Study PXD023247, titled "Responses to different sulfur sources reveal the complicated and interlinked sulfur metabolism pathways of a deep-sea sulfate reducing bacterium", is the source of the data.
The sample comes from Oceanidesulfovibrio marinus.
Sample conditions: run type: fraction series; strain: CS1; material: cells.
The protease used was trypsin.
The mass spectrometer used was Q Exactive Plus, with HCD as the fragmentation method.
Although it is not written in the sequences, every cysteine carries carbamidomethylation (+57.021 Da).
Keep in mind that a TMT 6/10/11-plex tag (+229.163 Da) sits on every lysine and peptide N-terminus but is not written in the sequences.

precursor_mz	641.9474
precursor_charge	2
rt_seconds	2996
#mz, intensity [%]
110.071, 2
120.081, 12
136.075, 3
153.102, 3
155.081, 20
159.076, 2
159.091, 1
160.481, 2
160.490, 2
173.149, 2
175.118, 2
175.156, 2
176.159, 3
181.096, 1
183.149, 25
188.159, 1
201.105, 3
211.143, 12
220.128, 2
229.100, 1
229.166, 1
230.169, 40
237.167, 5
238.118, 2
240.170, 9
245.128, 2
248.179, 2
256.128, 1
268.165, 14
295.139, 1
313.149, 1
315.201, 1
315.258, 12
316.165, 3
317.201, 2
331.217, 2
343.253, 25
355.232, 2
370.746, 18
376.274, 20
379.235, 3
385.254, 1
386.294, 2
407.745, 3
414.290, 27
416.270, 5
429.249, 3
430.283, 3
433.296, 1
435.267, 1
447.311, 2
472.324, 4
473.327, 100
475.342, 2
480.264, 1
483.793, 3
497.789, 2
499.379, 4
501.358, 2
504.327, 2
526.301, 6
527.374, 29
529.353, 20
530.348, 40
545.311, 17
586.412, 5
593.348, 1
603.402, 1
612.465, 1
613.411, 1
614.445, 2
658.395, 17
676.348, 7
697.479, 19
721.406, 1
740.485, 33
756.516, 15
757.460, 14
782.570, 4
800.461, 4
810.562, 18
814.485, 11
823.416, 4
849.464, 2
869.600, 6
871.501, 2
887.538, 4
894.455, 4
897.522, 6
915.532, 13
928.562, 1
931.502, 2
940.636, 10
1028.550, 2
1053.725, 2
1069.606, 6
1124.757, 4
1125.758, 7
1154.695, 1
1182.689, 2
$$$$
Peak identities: y2 473.327, cleaved tag 230.169, b3 527.374, b2 414.290, b1 343.253, y1 376.274, b5 697.479, b6 810.562, y5 756.516, internal GIP 268.165, a1 315.258, y7 940.636, y6 869.600, y3 586.412, a6 782.570, a3 499.379, internal AIIG 355.232, a2 386.294
Shortlist:
- IAIIGIPK (prob. 0.98)
Mods: only the fixed ones
Chemical formula: C56[13C]8H113N11[15N]2O13
Monoisotopic mass: 1281.8790 Da
Cleavages seen: 6 of 7
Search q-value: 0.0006
Protein match: ATP-dependent 6-phosphofructokinase (DQK91_12980, A0A6P1ZFX2)
Residues: 198-205
Organism: Oceanidesulfovibrio marinus
Precursor neutral mass: 1281.880 Da
Order taken from the database: I4-G5